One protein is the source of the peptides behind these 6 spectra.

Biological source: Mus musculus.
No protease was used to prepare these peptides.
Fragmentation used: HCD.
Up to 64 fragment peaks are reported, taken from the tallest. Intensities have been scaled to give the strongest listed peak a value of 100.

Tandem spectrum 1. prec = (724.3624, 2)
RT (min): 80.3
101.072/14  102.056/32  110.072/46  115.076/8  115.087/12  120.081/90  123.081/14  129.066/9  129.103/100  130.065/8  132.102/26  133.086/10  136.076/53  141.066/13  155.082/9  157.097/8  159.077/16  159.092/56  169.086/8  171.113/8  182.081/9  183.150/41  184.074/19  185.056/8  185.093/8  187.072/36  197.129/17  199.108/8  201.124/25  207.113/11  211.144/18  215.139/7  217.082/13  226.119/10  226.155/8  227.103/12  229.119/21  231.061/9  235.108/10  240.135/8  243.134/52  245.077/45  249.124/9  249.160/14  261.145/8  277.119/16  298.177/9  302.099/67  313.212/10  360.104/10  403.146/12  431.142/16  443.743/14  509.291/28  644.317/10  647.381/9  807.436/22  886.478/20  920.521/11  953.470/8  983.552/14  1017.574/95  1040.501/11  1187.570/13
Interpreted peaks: 132.10 y1; 261.15 y2; 807.44 y7; 920.52 y8; 1017.57 y9; 509.29 y9 2+; 187.07 b2; 302.10 b3; 431.14 b4; 953.47 b9; 1040.50 b10; 1187.57 b11; 243.13 y2-H2O; 159.08 a2; 403.15 a4; 360.10 internal DDE; 102.06 immonium E; 120.08 immonium F
Best match: ADDEPLGRVSFEL
Confidence: 0.99
Next best: nothing close

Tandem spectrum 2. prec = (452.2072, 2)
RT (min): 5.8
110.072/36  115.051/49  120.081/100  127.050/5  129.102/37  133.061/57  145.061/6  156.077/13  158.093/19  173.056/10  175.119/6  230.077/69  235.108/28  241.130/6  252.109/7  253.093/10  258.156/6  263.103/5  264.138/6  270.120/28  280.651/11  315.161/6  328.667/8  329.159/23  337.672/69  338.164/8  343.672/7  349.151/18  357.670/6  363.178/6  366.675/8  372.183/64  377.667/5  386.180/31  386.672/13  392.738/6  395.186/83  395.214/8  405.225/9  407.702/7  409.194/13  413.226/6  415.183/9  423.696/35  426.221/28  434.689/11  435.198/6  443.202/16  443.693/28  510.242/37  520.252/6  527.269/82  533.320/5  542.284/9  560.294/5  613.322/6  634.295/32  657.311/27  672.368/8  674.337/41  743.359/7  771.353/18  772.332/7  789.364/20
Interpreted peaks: 133.06 y1; 270.12 y2; 426.22 y3; 527.27 y4; 264.14 y4 2+; 674.34 y5; 337.67 y5 2+; 789.36 y6; 395.19 y6 2+; 423.70 y7 2+; 115.05 b2; 230.08 b3; 634.30 b6; 771.35 b7; 386.18 b7 2+; 252.11 y2-H2O; 253.09 y2-NH3; 409.19 y3-NH3; 510.24 y4-NH3; 657.31 y5-NH3; 328.67 y5-H2O 2+; 329.16 y5-NH3 2+; 772.33 y6-NH3; 386.67 y6-NH3 2+; 415.18 y7-NH3 2+; 377.67 b7-NH3 2+; 743.36 a7; 443.20 precursor-H2O 2+; 443.69 precursor-NH3 2+; 145.06 internal GD-CO; 173.06 internal GD; 235.11 internal DF-CO; 258.16 internal TR; 263.10 internal DF; 395.21 internal TRH; 405.23 internal FTR; 520.25 internal DFTR; 542.28 internal FTRH; 110.07 immonium H; 120.08 immonium F
Best match: GGDFTRHN
Confidence: 0.99
Next best: nothing close

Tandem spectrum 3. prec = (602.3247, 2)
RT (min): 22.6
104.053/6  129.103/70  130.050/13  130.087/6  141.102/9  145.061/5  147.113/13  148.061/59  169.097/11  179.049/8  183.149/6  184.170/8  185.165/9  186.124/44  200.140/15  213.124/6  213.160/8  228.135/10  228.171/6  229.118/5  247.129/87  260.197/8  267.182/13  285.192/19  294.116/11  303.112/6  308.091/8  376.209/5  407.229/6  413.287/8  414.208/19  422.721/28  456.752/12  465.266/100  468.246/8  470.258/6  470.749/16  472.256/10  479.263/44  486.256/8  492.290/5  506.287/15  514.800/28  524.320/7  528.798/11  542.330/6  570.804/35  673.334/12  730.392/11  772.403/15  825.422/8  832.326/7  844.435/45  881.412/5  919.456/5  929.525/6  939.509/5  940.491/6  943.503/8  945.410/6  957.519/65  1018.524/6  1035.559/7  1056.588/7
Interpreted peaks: 148.06 y1; 247.13 y2; 919.46 y8; 1018.52 y9; 186.12 b2; 285.19 b3; 413.29 b4; 542.33 b5; 730.39 b7; 844.44 b8; 422.72 b8 2+; 957.52 b9; 479.26 b9 2+; 1056.59 b10; 528.80 b10 2+; 130.05 y1-H2O; 229.12 y2-H2O; 169.10 b2-NH3; 267.18 b3-H2O; 524.32 b5-H2O; 414.21 b8-NH3 2+; 939.51 b9-H2O; 940.49 b9-NH3; 470.26 b9-H2O 2+; 470.75 b9-NH3 2+; 929.53 a9; 185.17 internal IV-CO; 200.14 internal NI-CO; 213.16 internal IV; 228.14 internal NI; 228.17 internal KV; 303.11 internal GMN; 104.05 immonium M
Best match: GKVKEGMNIVE
Confidence: 0.99
Next best: nothing close

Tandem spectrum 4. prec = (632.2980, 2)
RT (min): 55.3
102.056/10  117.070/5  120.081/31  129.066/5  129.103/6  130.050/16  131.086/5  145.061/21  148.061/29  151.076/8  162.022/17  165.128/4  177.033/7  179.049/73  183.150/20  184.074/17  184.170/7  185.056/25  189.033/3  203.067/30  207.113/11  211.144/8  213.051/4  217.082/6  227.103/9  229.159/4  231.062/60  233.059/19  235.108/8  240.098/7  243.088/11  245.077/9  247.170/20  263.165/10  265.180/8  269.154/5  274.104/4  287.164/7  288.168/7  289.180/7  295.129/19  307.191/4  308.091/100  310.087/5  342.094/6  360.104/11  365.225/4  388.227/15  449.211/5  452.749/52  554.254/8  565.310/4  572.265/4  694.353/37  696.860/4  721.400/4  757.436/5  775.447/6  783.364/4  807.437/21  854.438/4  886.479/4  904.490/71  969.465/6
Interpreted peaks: 148.06 y1; 295.13 y2; 694.35 y6; 807.44 y7; 904.49 y8; 452.75 y8 2+; 231.06 b2; 360.10 b3; 783.36 b7; 969.47 b9; 130.05 y1-H2O; 886.48 y8-H2O; 213.05 b2-H2O; 342.09 b3-H2O; 203.07 a2; 183.15 internal PL-CO; 207.11 internal SF-CO; 211.14 internal PL; 217.08 internal DE-CO; 227.10 internal EP; 235.11 internal SF; 245.08 internal DE; 102.06 immonium E; 120.08 immonium F
Best match: DDEPLGRVSFE
Confidence: 0.99
Next best: nothing close

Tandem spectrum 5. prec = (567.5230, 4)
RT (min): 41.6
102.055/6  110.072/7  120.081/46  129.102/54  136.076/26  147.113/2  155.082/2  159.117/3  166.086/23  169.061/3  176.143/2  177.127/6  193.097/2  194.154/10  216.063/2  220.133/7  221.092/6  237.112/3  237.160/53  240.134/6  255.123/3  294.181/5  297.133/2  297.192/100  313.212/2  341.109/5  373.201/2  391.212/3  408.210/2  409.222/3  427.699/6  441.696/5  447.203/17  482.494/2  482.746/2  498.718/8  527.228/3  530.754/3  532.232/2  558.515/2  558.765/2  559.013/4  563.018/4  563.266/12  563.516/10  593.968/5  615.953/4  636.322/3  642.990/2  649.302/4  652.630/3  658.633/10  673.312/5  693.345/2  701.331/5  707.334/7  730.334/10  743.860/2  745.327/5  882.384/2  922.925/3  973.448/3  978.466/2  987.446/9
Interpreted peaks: 166.09 y1; 294.18 y2; 636.32 y12 2+; 693.35 y13 2+; 593.97 y16 3+; 642.99 y17 3+; 169.06 b2; 341.11 b4; 745.33 b7; 882.38 b8; 441.70 b8 2+; 498.72 b9 2+; 527.23 b10 2+; 922.93 b18 2+; 987.45 b19 2+; 658.63 b19 3+; 701.33 b20 3+; 563.02 precursor-H2O 4+; 563.27 precursor-NH3 4+; 408.21 internal RHN; 102.06 immonium E; 110.07 immonium H; 120.08 immonium F; 136.08 immonium Y; 563.52 precursor-NH3 4+ iso1
Best match: (-17.03)-QGGDFTRHNGTGGRSIYGEKF
Confidence: 0.99
Next best: nothing close

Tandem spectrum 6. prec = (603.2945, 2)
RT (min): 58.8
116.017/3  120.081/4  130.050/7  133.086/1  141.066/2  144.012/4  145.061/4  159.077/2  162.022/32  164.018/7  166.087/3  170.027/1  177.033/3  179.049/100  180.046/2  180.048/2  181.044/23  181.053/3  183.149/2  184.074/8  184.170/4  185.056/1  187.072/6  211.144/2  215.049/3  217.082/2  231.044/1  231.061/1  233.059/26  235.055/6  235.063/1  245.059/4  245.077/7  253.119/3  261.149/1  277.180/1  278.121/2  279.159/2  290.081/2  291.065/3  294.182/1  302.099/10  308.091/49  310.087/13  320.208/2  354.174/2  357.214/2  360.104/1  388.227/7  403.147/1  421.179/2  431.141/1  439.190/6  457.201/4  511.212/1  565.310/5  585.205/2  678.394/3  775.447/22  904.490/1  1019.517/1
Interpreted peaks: 166.09 y1; 253.12 y2; 565.31 y5; 678.39 y6; 775.45 y7; 388.23 y7 2+; 904.49 y8; 1019.52 y9; 187.07 b2; 302.10 b3; 431.14 b4; 159.08 a2; 403.15 a4; 120.08 immonium F
Best match: ADDEPLGRVSF
Confidence: 0.99
Next best: nothing close

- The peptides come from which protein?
  Peptidyl-prolyl cis-trans isomerase A (Ppia, P17742).

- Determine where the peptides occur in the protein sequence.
  ADDEPLGRVSF (12-22), ADDEPLGRVSFEL (12-24), DDEPLGRVSFE (13-23), QGGDFTRHNGTGGRSIYGEKF (63-83), GGDFTRHN (64-71), GKVKEGMNIVE (130-140).

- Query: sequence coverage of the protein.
  Out of 164 residues, 45; that is 27%.